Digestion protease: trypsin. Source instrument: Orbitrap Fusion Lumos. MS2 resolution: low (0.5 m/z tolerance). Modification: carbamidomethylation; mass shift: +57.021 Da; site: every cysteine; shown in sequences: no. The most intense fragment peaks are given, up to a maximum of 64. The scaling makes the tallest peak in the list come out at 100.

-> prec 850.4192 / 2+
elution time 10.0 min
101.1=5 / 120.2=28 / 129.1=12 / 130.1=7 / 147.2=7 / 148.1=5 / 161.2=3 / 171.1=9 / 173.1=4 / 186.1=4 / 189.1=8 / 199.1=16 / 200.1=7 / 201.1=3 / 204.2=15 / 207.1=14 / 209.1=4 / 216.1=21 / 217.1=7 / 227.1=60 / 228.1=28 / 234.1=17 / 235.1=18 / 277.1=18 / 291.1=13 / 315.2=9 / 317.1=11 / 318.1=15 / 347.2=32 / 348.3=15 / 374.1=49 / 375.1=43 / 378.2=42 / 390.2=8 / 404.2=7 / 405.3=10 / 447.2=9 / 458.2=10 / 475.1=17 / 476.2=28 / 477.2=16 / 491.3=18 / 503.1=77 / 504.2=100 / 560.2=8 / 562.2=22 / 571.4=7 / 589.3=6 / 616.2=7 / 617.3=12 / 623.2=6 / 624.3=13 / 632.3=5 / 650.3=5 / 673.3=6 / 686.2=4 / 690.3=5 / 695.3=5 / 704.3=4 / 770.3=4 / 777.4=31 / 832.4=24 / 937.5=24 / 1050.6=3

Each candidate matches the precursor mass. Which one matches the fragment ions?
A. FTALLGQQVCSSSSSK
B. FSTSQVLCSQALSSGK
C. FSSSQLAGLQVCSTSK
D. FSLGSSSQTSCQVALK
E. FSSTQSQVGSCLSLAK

FSTSQVLCSQALSSGK, option B. b and y ions matched in the spectrum: 3 for A, 12 for B, 6 for C, 4 for D and 3 for E.

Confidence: 99%
Matched peaks:
y4+	378.2
y8+	777.4
y9+	937.5
y6+	562.2
b2+	235.1
y5+	491.3
y2+	204.2
b3-H2O+	318.1
a2+	207.1
y3+	291.1
y1-H2O+	129.1
b4-H2O+	405.3
y1+	147.2
y7-NH3+	673.3
b6-H2O+	632.3
y7+	690.3
b6+	650.3
y2-H2O+	186.1
y10+	1050.6